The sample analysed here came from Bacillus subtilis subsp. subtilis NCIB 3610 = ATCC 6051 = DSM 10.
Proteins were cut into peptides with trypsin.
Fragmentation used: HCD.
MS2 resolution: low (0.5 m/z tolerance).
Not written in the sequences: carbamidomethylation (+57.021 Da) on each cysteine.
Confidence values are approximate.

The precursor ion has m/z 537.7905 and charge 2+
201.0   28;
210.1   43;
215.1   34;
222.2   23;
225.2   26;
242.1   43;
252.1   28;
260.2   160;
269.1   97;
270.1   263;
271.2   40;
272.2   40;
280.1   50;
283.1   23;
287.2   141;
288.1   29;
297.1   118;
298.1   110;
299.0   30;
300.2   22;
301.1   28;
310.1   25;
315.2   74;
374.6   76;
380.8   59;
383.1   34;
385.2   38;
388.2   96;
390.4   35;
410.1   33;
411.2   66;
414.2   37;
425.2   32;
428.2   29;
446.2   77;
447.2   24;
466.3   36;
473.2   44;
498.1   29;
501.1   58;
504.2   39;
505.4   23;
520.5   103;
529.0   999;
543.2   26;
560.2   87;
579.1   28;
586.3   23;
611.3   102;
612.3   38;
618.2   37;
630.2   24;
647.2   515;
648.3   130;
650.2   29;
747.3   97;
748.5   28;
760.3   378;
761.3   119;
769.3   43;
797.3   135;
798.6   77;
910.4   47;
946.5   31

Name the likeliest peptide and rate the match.
#1 QWLSNWLK (99%)

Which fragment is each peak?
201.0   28 ?;
210.1   43 ?;
215.1   34 ?;
222.2   23 ?;
225.2   26 ?;
242.1   43 y2-H2O;
252.1   28 ?;
260.2   160 y2;
269.1   97 ?;
270.1   263 ?;
271.2   40 ?;
272.2   40 ?;
280.1   50 ?;
283.1   23 ?;
287.2   141 a2;
288.1   29 ?;
297.1   118 b2-H2O;
298.1   110 ?;
299.0   30 ?;
300.2   22 ?;
301.1   28 ?;
310.1   25 ?;
315.2   74 b2;
374.6   76 ?;
380.8   59 ?;
383.1   34 ?;
385.2   38 ?;
388.2   96 ?;
390.4   35 ?;
410.1   33 b3-H2O;
411.2   66 b3-NH3;
414.2   37 ?;
425.2   32 ?;
428.2   29 ?;
446.2   77 y3;
447.2   24 y3 iso1;
466.3   36 ?;
473.2   44 ?;
498.1   29 b4-NH3;
501.1   58 ?;
504.2   39 ?;
505.4   23 ?;
520.5   103 ?;
529.0   999 precursor-H2O²⁺;
543.2   26 y4-NH3;
560.2   87 y4;
579.1   28 ?;
586.3   23 ?;
611.3   102 b5-H2O;
612.3   38 ?;
618.2   37 ?;
630.2   24 y5-NH3;
647.2   515 y5;
648.3   130 y5 iso1;
650.2   29 ?;
747.3   97 ?;
748.5   28 ?;
760.3   378 y6;
761.3   119 y6 iso1;
769.3   43 ?;
797.3   135 b6-H2O;
798.6   77 ?;
910.4   47 b7-H2O;
946.5   31 y7

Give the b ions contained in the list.
b2.

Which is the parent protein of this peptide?
SkfA peptide export ATP-binding protein SkfE (skfE, O31427), residues 169 to 176.